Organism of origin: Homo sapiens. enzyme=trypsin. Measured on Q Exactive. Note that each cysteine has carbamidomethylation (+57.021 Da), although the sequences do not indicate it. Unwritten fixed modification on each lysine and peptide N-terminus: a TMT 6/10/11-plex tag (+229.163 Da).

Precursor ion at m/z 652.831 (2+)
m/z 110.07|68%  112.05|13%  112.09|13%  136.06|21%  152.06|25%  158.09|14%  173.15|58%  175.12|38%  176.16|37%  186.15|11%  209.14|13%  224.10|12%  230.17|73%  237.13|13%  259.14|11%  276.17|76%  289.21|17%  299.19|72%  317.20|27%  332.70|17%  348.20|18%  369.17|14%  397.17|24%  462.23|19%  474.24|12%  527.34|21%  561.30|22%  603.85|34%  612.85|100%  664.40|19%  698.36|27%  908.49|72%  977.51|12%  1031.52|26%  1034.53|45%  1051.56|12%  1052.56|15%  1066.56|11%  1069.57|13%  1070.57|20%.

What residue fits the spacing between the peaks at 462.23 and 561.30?
With a residue mass of 99.07, valine (V) matches the gap of 99.07.

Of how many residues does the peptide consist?
Length: 9 residues.

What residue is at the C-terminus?
Arginine (R)

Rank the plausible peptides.
S[+79.9663]PLHVGETR (99%)

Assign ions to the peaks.
imm(H): 110.07
imm(R-NH3): 112.09
y1-NH3+: 158.09
y1+: 175.12
tag ion: 230.17
y2-NH3+: 259.14
y2+: 276.17
internal-PLH: 348.20
a1+: 369.17
b1+: 397.17
y4+: 462.23
y5+: 561.30
precursor-H3PO4++: 603.85
y6+: 698.36
y8+: 908.49

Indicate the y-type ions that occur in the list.
y1, y2, y4, y5, y6 and y8.

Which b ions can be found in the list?
b1.

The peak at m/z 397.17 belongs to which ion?
Assignment for m/z 397.17: b1+, i.e. the first residue (S), charge 1+.

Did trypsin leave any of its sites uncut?
No site was missed.